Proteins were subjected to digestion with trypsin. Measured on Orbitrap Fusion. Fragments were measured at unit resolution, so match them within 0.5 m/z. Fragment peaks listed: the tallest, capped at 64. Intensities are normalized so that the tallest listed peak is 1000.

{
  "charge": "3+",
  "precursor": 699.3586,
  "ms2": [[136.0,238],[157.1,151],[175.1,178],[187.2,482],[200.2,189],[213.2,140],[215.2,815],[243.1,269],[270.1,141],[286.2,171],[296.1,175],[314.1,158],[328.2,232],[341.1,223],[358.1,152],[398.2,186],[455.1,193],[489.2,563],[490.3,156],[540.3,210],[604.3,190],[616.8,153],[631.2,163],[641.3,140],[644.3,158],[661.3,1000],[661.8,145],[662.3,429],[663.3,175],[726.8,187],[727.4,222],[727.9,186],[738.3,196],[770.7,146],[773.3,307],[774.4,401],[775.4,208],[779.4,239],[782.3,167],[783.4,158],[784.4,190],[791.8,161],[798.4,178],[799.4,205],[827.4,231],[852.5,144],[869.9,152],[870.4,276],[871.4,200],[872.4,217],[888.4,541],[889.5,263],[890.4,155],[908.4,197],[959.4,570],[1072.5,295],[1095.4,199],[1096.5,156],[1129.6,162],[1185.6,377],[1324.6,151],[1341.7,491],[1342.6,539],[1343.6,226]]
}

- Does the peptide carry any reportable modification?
  Modifications to report: none.

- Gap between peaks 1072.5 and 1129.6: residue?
  The two peaks differ by 57.1; this matches glycine (G), residue mass 57.0.

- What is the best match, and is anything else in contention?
  LEDPTAKPDGAINLGDLNSR (confidence 99%)

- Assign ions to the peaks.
  175.1: y1
489.2: y4
604.3: y5
661.3: y6
774.4: y7
888.4: y8
1072.5: y10
1129.6: y11
1341.7: y13
869.9: y17^2
243.1: b2
358.1: b3
455.1: b4
1095.4: b11
157.1: y1-H2O
644.3: y6-NH3
1324.6: y13-NH3
215.2: a2
661.8: b13^2 or y19^3
490.3: y4 13C
775.4: y7 13C
889.5: y8 13C
1096.5: b11 13C

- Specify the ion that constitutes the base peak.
  The m/z 661.3 peak is y6, meaning the last 6 residues (GDLNSR), charge 1+.